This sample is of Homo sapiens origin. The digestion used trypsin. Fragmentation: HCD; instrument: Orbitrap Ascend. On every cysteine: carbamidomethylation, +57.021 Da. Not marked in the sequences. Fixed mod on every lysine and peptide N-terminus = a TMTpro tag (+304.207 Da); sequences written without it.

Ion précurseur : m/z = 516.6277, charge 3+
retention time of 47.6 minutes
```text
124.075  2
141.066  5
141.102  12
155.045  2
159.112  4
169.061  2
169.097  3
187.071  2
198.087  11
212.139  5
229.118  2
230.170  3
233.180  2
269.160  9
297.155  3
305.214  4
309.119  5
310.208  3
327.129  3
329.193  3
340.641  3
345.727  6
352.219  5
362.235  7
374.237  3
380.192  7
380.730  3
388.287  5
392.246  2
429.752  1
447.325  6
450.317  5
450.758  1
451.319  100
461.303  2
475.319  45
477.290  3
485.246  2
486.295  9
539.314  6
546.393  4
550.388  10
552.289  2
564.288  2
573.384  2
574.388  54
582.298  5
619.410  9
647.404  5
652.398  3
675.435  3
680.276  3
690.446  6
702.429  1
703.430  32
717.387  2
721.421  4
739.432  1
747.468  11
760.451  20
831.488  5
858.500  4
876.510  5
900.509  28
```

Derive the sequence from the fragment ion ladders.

Precursor m/z = 516.6277, charge = 3+, neutral mass = 1546.861 Da.

For the y series, read from the C-terminus and start from water plus a proton (19.018):
y1 451.319: +432.301 = K(+304.21)
y2 550.388: +99.069 = V
y3 717.387: +166.999 = S(+79.97)
Subtracting the last y ion from MH+: 830.48 = residues left unassigned

b series | from N-terminus | start H+ (1.007):
b1 362.235: +361.228 = G with the terminal +304.21
b2 475.319: +113.084 = L/I
b3 574.388: +99.069 = V
b4 703.430: +129.042 = E
b5 760.451: +57.021 = G
b6 831.488: +71.037 = A
Between the last b ion and the whole peptide (MH+ - H2O): 698.37 = residues left unassigned

Match: GLVEGAS(+79.97)VK, calculated mass 1546.862 Da. The ladders do not distinguish L from I.

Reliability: 99%
Peak annotations:
mz,ion
169.061,internal EG-H2O
187.071,internal EG
229.118,internal VE
305.214,tag ion
310.208,y3-H3PO4^2
345.727,y4-H3PO4^2
362.235,b1
374.237,y5-H3PO4^2
447.325,a2
451.319,y1
475.319,b2
546.393,a3
550.388,y2
574.388,b3
619.410,y3-H3PO4
675.435,a4
690.446,y4-H3PO4
703.430,b4
717.387,y3
747.468,y5-H3PO4
760.451,b5
831.488,b6
876.510,y6-H3PO4
900.509,b7-H3PO4